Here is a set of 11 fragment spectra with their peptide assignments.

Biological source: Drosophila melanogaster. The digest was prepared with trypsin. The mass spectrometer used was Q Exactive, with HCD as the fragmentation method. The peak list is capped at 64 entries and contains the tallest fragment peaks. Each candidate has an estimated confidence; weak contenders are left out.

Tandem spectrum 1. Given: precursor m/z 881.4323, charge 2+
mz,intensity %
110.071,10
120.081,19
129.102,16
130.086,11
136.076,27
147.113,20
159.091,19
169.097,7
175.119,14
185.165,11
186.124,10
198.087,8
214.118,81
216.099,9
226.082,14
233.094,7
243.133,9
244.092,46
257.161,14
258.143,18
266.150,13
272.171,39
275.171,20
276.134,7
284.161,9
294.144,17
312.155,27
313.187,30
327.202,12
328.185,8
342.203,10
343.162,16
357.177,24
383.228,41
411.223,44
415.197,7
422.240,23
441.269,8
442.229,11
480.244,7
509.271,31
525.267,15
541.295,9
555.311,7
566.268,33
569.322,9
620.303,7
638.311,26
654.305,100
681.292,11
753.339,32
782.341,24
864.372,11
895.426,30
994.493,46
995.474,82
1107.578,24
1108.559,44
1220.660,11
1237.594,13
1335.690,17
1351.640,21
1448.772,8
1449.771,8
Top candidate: [Gln->pyro-Glu]-QSLVNELLEDESFQK 99%
Precursor error: +1.8 ppm
Share of listed intensity explained: 65%
Cleavages seen: 11 of 14
Labelled peaks: 147.11 is y1, 275.17 is y2, 422.24 is y3, 509.27 is y4, 638.31 is y5, 753.34 is y6, 995.47 is y8, 1108.56 is y9, 1237.59 is y10, 1351.64 is y11, 312.16 is b3, 411.22 is b4, 525.27 is b5, 654.31 is b6, 129.10 is y1-H2O, 130.09 is y1-NH3, 257.16 is y2-H2O, 258.14 is y2-NH3, 620.30 is y5-H2O, 864.37 is y7-H2O, 294.14 is b3-H2O, 284.16 is a3, 383.23 is a4, 186.12 is VN-CO internal, 214.12 is VN internal, 216.10 is NE-CO internal, 226.08 is NE-H2O internal, 243.13 is EL internal, 244.09 is NE internal, 276.13 is FQ internal, 327.20 is LVN internal, 343.16 is VNE internal, 357.18 is NEL internal, 120.08 is Imm-F

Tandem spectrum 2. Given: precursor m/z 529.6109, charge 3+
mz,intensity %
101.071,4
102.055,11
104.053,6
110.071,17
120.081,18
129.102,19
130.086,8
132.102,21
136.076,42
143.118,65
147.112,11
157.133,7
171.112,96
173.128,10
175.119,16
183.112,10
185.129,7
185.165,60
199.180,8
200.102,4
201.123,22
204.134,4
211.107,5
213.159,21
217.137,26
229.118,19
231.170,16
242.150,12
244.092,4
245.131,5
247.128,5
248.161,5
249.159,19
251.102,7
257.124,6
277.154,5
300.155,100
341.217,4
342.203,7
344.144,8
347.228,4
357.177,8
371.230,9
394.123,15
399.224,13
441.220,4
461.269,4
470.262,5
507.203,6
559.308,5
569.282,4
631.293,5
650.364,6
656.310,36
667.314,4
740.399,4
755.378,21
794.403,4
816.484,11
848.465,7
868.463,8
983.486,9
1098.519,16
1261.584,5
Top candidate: VILYDDLVSQHER 99%
Precursor error: +0.5 ppm
Share of listed intensity explained: 32%
Cleavages seen: 10 of 12
Labelled peaks: 175.12 is y1, 441.22 is y3, 569.28 is y4, 656.31 is y5, 755.38 is y6, 868.46 is y7, 983.49 is y8, 1098.52 is y9, 1261.58 is y10, 631.29 is y10++, 213.16 is b2, 185.17 is a2, 344.14 is DDL internal, 394.12 is YDD internal, 101.07 is Imm-Q, 102.06 is Imm-E, 110.07 is Imm-H, 136.08 is Imm-Y

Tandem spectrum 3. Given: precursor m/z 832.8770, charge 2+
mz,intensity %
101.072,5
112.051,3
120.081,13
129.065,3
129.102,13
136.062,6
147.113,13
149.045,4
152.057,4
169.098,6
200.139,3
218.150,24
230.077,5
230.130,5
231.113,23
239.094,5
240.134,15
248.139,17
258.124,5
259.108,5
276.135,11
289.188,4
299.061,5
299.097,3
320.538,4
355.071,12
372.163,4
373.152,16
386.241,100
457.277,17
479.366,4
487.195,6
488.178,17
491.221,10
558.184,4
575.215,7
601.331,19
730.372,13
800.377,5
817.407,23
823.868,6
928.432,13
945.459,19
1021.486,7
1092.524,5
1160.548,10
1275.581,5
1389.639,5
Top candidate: QFNDSQQSEGSAPAAK 99%
Precursor error: -2.6 ppm
Share of listed intensity explained: 80%
Cleavages seen: 12 of 15
Labelled peaks: 147.11 is y1, 218.15 is y2, 289.19 is y3, 386.24 is y4, 457.28 is y5, 601.33 is y7, 730.37 is y8, 817.41 is y9, 945.46 is y10, 1160.55 is y12, 1275.58 is y13, 1389.64 is y14, 276.14 is b2, 129.10 is y1-H2O, 200.14 is y2-H2O, 800.38 is y9-NH3, 928.43 is y10-NH3, 258.12 is b2-H2O, 259.11 is b2-NH3, 372.16 is b3-H2O, 373.15 is b3-NH3, 487.20 is b4-H2O, 488.18 is b4-NH3, 575.22 is b5-NH3, 101.07 is a1, 248.14 is a2, 823.87 is prec-H2O++, 169.10 is AP internal, 230.08 is ND internal, 240.13 is APA internal, 120.08 is Imm-F

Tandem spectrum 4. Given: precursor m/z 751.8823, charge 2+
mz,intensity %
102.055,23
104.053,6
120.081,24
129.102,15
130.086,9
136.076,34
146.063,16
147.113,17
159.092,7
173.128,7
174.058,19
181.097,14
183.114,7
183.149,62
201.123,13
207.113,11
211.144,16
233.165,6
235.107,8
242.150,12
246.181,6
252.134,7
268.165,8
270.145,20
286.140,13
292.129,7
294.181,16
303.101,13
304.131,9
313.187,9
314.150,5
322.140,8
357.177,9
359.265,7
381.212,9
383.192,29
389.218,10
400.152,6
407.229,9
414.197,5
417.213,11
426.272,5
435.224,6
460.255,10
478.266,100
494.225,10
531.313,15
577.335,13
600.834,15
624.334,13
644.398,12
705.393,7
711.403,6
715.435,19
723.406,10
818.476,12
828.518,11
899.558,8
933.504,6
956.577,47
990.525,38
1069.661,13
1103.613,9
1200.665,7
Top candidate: [Acetyl]-MEPIGDLQVPSFK 99%
Precursor error: +0.9 ppm
Share of listed intensity explained: 50%
Cleavages seen: 12 of 12
Labelled peaks: 147.11 is y1, 294.18 is y2, 381.21 is y3, 478.27 is y4, 577.34 is y5, 705.39 is y6, 818.48 is y7, 933.50 is y8, 990.53 is y9, 1103.61 is y10, 1200.67 is y11, 600.83 is y11++, 174.06 is b1, 303.10 is b2, 400.15 is b3, 129.10 is y1-H2O, 130.09 is y1-NH3, 460.26 is y4-H2O, 146.06 is a1, 268.17 is PIG internal, 286.14 is IGD internal, 357.18 is DLQ internal, 383.19 is PIGD internal, 414.20 is GDLQ internal, 624.33 is PIGDLQ internal, 102.06 is Imm-E, 104.05 is Imm-M, 120.08 is Imm-F

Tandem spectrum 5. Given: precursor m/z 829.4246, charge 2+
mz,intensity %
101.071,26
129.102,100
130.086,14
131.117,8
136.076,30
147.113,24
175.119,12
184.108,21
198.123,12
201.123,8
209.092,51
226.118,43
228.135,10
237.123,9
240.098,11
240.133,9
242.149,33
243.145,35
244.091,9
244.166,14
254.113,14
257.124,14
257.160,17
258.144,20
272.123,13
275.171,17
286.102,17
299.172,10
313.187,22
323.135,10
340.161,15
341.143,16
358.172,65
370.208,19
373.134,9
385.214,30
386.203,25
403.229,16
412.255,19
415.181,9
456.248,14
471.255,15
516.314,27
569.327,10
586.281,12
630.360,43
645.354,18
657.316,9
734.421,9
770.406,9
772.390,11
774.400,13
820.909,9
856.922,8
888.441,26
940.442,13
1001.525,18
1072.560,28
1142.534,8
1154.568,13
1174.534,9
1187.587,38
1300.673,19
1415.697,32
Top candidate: NKDIDALNEELQQK 99%
Precursor error: +1.7 ppm
Share of listed intensity explained: 65%
Cleavages seen: 12 of 13
Labelled peaks: 147.11 is y1, 275.17 is y2, 403.23 is y3, 516.31 is y4, 645.35 is y5, 774.40 is y6, 888.44 is y7, 1001.53 is y8, 1072.56 is y9, 1187.59 is y10, 1300.67 is y11, 1415.70 is y12, 243.15 is b2, 358.17 is b3, 471.26 is b4, 586.28 is b5, 657.32 is b6, 770.41 is b7, 1142.53 is b10, 129.10 is y1-H2O, 130.09 is y1-NH3, 257.16 is y2-H2O, 258.14 is y2-NH3, 386.20 is y3-NH3, 226.12 is b2-NH3, 340.16 is b3-H2O, 341.14 is b3-NH3, 820.91 is prec-NH3++, 228.14 is LN internal, 242.15 is LQ internal, 244.09 is NE internal, 257.12 is QQ internal, 299.17 is ALN internal, 370.21 is LQQ internal, 373.13 is NEE internal, 415.18 is DIDA internal, 101.07 is Imm-Q

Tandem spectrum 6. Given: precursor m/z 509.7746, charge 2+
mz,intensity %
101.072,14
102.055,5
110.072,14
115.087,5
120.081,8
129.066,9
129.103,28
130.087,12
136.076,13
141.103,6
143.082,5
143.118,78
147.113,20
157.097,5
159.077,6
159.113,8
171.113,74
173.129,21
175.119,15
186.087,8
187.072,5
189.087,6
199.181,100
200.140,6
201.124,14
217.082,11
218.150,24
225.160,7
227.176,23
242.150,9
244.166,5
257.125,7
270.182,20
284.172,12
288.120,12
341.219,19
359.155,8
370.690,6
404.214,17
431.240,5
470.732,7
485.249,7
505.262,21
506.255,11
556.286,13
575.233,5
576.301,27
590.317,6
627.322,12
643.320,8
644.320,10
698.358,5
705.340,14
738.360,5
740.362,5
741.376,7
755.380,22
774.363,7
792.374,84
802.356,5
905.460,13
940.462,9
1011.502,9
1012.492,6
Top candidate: LLSEATGEAK 99%
Precursor error: +0.4 ppm
Share of listed intensity explained: 44%
Cleavages seen: 8 of 9
Labelled peaks: 147.11 is y1, 218.15 is y2, 404.21 is y4, 505.26 is y5, 576.30 is y6, 705.34 is y7, 792.37 is y8, 905.46 is y9, 227.18 is b2, 129.10 is y1-H2O, 130.09 is y1-NH3, 200.14 is y2-H2O, 201.12 is y2-NH3, 774.36 is y8-H2O, 199.18 is a2, 288.12 is SEA internal, 359.16 is EATG internal, 102.06 is Imm-E

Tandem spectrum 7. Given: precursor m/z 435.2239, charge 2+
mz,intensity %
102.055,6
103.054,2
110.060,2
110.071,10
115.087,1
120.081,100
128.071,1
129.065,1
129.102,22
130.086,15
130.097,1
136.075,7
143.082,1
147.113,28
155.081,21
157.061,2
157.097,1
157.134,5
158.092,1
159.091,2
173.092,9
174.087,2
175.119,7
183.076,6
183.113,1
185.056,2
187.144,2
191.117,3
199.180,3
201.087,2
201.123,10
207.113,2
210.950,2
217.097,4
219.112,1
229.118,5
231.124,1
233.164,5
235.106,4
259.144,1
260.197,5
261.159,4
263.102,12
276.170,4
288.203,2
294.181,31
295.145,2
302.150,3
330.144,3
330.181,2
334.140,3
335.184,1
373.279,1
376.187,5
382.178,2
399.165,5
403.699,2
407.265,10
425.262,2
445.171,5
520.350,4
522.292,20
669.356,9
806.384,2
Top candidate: EAFDIFK 99%
Precursor error: +0.2 ppm
Share of listed intensity explained: 73%
Cleavages seen: 5 of 6
Labelled peaks: 147.11 is y1, 294.18 is y2, 407.27 is y3, 522.29 is y4, 669.36 is y5, 335.18 is y5++, 201.09 is b2, 129.10 is y1-H2O, 130.09 is y1-NH3, 276.17 is y2-H2O, 183.08 is b2-H2O, 330.14 is b3-H2O, 445.17 is b4-H2O, 102.06 is a1, 173.09 is a2, 191.12 is AF-CO internal, 201.12 is DI-CO internal, 219.11 is AF internal, 229.12 is DI internal, 233.16 is IF-CO internal, 235.11 is FD-CO internal, 261.16 is IF internal, 263.10 is FD internal, 334.14 is AFD internal, 376.19 is FDI internal, 120.08 is Imm-F

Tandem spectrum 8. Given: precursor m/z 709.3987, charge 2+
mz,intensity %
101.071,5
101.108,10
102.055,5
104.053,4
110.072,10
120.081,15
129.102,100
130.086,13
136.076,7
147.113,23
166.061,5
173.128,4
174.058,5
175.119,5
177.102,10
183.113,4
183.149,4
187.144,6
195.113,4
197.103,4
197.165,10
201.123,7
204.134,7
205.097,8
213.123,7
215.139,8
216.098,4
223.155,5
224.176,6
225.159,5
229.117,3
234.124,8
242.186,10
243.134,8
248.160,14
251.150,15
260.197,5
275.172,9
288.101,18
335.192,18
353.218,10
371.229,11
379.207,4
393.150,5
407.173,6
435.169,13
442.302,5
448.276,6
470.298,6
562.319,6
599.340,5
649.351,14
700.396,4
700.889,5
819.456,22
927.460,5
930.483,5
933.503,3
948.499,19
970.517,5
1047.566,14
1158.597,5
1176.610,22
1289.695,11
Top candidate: KLEVEGLSNLSTK 99%
Precursor error: +0.3 ppm
Share of listed intensity explained: 66%
Cleavages seen: 11 of 12
Labelled peaks: 147.11 is y1, 248.16 is y2, 335.19 is y3, 448.28 is y4, 562.32 is y5, 649.35 is y6, 819.46 is y8, 948.50 is y9, 1047.57 is y10, 1176.61 is y11, 1289.70 is y12, 242.19 is b2, 371.23 is b3, 470.30 is b4, 599.34 is b5, 970.52 is b9, 129.10 is y1-H2O, 130.09 is y1-NH3, 930.48 is y9-H2O, 1158.60 is y11-H2O, 224.18 is b2-H2O, 225.16 is b2-NH3, 353.22 is b3-H2O, 101.11 is a1, 442.30 is a4, 700.40 is prec-H2O++, 700.89 is prec-NH3++, 173.13 is LS-CO internal, 183.11 is LS-H2O internal, 201.12 is LS internal, 215.14 is LE-CO internal, 229.12 is EV internal, 243.13 is LE internal, 102.06 is Imm-E

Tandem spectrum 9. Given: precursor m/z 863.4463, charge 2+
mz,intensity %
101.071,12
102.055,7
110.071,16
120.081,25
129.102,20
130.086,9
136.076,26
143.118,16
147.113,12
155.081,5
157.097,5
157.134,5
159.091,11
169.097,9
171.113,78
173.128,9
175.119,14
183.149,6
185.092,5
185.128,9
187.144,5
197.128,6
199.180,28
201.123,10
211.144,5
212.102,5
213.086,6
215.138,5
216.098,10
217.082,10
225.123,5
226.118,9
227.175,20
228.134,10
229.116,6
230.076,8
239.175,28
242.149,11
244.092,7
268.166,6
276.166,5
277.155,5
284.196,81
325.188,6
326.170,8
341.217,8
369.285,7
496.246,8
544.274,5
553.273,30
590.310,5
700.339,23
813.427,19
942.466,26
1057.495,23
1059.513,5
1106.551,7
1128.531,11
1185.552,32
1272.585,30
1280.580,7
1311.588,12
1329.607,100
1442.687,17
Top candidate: VALIGSGADELFGGYTR 99%
Precursor error: +2.7 ppm
Share of listed intensity explained: 68%
Cleavages seen: 14 of 16
Labelled peaks: 175.12 is y1, 276.17 is y2, 496.25 is y4, 553.27 is y5, 700.34 is y6, 813.43 is y7, 942.47 is y8, 1057.50 is y9, 1128.53 is y10, 1185.55 is y11, 1272.59 is y12, 1329.61 is y13, 1442.69 is y14, 171.11 is b2, 284.20 is b3, 1311.59 is y13-H2O, 143.12 is a2, 157.13 is AL-CO internal, 185.13 is AL internal, 199.18 is LI-CO internal, 216.10 is SGA internal, 227.18 is LI internal, 244.09 is GAD internal, 102.06 is Imm-E, 120.08 is Imm-F, 136.08 is Imm-Y

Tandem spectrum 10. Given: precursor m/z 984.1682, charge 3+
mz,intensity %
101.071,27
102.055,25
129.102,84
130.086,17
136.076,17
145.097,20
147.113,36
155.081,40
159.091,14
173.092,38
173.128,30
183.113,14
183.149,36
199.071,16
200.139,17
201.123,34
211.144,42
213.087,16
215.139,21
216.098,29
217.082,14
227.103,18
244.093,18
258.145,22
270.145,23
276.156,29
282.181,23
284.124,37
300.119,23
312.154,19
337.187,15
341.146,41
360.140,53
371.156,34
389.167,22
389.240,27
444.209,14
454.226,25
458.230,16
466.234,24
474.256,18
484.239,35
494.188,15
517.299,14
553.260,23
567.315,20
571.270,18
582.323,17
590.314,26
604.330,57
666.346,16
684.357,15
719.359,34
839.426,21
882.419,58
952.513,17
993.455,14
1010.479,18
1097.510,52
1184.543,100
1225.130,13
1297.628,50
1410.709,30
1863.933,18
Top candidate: ATESLSLADAKPDQILLSSQYDSQIEK 99%
Precursor error: +0.3 ppm
Share of listed intensity explained: 72%
Cleavages seen: 16 of 26
Labelled peaks: 147.11 is y1, 276.16 is y2, 389.24 is y3, 517.30 is y4, 604.33 is y5, 719.36 is y6, 882.42 is y7, 1010.48 is y8, 1097.51 is y9, 1184.54 is y10, 1297.63 is y11, 1410.71 is y12, 1863.93 is y16, 1225.13 is y22++, 173.09 is b2, 389.17 is b4, 129.10 is y1-H2O, 130.09 is y1-NH3, 258.15 is y2-H2O, 993.46 is y8-NH3, 155.08 is b2-H2O, 284.12 is b3-H2O, 371.16 is b4-H2O, 484.24 is b5-H2O, 571.27 is b6-H2O, 684.36 is b7-H2O, 145.10 is a2, 173.13 is SL-CO internal, 183.11 is SL-H2O internal, 199.07 is ES-H2O internal, 200.14 is AK internal, 201.12 is SL internal, 213.09 is PD internal, 216.10 is SQ internal, 217.08 is ES internal, 244.09 is DQ internal, 341.15 is PDQ internal, 444.21 is DSQI internal, 494.19 is SQYD internal, 567.32 is PDQIL internal, 101.07 is Imm-Q, 102.06 is Imm-E, 136.08 is Imm-Y

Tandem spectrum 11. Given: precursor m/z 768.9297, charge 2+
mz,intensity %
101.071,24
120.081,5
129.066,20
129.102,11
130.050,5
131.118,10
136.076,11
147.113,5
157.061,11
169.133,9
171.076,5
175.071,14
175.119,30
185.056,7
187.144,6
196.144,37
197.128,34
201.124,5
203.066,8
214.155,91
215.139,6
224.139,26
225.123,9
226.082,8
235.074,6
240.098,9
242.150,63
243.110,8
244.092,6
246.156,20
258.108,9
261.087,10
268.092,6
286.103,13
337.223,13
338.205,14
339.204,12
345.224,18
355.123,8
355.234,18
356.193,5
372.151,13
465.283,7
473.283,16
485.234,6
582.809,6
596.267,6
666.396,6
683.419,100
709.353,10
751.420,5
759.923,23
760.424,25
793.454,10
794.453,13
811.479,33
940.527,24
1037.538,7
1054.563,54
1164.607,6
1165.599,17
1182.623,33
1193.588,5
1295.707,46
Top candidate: QILQNEQPLQVAR 99%
Precursor error: +1.9 ppm
Share of listed intensity explained: 75%
Cleavages seen: 10 of 12
Labelled peaks: 175.12 is y1, 246.16 is y2, 345.22 is y3, 473.28 is y4, 683.42 is y6, 811.48 is y7, 940.53 is y8, 1054.56 is y9, 1182.62 is y10, 1295.71 is y11, 242.15 is b2, 355.23 is b3, 666.40 is y6-NH3, 794.45 is y7-NH3, 1037.54 is y9-NH3, 1164.61 is y10-H2O, 1165.60 is y10-NH3, 582.81 is y10-H2O++, 224.14 is b2-H2O, 225.12 is b2-NH3, 337.22 is b3-H2O, 338.21 is b3-NH3, 465.28 is b4-H2O, 709.35 is b6-NH3, 101.07 is a1, 214.16 is a2, 759.92 is prec-H2O++, 226.08 is NE-H2O internal, 240.10 is EQ-H2O internal, 243.11 is QN internal, 244.09 is NE internal, 258.11 is EQ internal, 339.20 is QPL internal, 356.19 is LQN internal, 372.15 is QNE internal, 485.23 is LQNE internal, 760.42 is prec-H2O++ isotope